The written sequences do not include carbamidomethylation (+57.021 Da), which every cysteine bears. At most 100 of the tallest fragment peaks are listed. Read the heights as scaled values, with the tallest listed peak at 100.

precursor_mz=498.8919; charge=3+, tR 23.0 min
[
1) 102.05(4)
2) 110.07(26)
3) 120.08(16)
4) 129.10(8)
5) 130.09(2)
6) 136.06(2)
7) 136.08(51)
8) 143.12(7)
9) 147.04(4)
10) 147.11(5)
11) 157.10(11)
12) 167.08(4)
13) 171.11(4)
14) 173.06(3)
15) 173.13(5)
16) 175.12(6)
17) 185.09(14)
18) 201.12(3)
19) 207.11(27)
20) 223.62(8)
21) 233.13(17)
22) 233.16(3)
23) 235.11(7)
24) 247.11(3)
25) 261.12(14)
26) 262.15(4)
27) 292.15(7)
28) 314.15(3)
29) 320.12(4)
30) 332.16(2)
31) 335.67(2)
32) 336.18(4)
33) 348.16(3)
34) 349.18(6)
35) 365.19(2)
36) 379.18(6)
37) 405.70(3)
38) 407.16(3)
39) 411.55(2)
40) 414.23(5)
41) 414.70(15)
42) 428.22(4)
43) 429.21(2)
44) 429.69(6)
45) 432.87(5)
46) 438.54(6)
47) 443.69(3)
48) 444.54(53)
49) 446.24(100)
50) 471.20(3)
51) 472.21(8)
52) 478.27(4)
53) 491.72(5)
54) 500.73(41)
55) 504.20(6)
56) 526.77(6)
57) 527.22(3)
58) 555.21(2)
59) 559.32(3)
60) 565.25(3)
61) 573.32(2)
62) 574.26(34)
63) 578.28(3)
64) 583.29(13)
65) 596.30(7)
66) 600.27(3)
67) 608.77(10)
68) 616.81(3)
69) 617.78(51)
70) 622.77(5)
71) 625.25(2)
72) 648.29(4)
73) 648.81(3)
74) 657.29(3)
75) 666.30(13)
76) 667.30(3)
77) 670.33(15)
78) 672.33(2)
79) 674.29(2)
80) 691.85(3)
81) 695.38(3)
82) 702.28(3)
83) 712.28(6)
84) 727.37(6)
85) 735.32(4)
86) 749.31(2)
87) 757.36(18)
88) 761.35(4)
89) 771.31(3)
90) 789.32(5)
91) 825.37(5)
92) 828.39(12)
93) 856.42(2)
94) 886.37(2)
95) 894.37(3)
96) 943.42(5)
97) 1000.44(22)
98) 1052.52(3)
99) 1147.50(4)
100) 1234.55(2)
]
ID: YPSFGDASSHPSSR (99%)
Elemental formula: C64H91N19O23
Precursor mass error: +0.2 ppm
Matched intensity: 76%
Backbone bonds with an ion: 13 of 13
Residues the ladder does not order: none
Matched peaks:
ion	m/z
y1	175.12
y2	262.15
y3	349.18
y4	446.24
y4^2+	223.62
y5	583.29
y5^2+	292.15
y6	670.33
y6^2+	335.67
y7	757.36
y7^2+	379.18
y8	828.39
y8^2+	414.70
y9	943.42
y9^2+	472.21
y10	1000.44
y10^2+	500.73
y11	1147.50
y11^2+	574.26
y12	1234.55
y12^2+	617.78
y13^2+	666.30
y13^3+	444.54
b2	261.12
b3	348.16
y3-NH3	332.16
y4-H2O	428.22
y4-NH3	429.21
y8-H2O^2+	405.70
y10-H2O^2+	491.72
y11-H2O^2+	565.25
y12-H2O^2+	608.77
y13-H2O^2+	657.29
a2	233.13
internal-PS-CO	157.10
internal-PS-H2O	167.08
internal-GD	173.06
internal-PS	185.09
internal-SF-CO	207.11
internal-SF	235.11
internal-FGD	320.12
internal-SFGD	407.16
immonium H	110.07
immonium F	120.08
immonium Y	136.08

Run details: Conditions of this sample: run type: standard. Fragmentation = HCD. No biological sample was used; the peptides were synthesised.